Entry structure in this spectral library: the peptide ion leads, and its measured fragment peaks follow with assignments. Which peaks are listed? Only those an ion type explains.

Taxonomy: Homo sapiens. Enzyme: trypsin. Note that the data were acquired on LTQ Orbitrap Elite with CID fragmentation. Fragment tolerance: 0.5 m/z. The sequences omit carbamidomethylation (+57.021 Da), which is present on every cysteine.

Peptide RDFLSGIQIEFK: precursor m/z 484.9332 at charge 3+
395.42:100 "b7++";
580.45:40 "b10++";
664.45:39 "y5";
423.27:39 "y3";
515.87:37 "b9++";
536.32:37 "y4";
654.13:30 "b11++";
676.32:28 "b6";
459.35:28 "b8++";
417.81:23 "y7++";
537.32:17 "y4 isotope";
294.13:14 "y2";
389.23:13 "y6++";
677.36:12 "b6 isotope";
461.50:11 "y8++";
532.28:10 "b4";
129.18:8 "a1 or y1-H2O";
619.37:8 "b5";
452.31:7 "y8-H2O++"
Reliability: near certain, 98%

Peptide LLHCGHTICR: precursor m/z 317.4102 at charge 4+
385.44:100 "y9+++";
347.67:13 "y8+++";
335.17:6 "y2";
199.18:3 "a2"
Reliability: near certain, 99%

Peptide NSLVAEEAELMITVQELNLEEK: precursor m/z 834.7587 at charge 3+
741.90:100 "b14-H2O++";
1049.90:97 "b19++";
1045.42:65 "y18++";
632.38:54 "y5";
944.85:46 "y16++";
405.20:40 "y3";
936.37:35 "b17++";
1114.49:33 "b20++";
806.14:32 "b15-H2O++";
414.26:32 "b4";
1300.76:29 "b12";
518.37:28 "y4";
1002.50:27 "y8";
658.41:26 "y11++";
633.49:25 "y5 isotope";
1187.70:21 "b11";
745.42:18 "y6";
1202.69:17 "y10";
315.15:15 "b3";
701.54:15 "b13++";
651.08:14 "b12++"
Reliability: near certain, 99%

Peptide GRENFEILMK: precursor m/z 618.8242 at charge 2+
503.27:100 "y8-H2O++";
303.12:70 "b5++";
959.49:39 "b8";
733.41:28 "b6";
846.41:26 "b7";
278.04:22 "y2";
1090.58:22 "b9";
960.56:21 "b8 isotope";
590.46:14 "y9++";
391.20:13 "y3";
847.34:12 "b7 isotope";
633.40:9 "y5";
734.34:7 "b6 isotope"
Reliability: very likely, 95%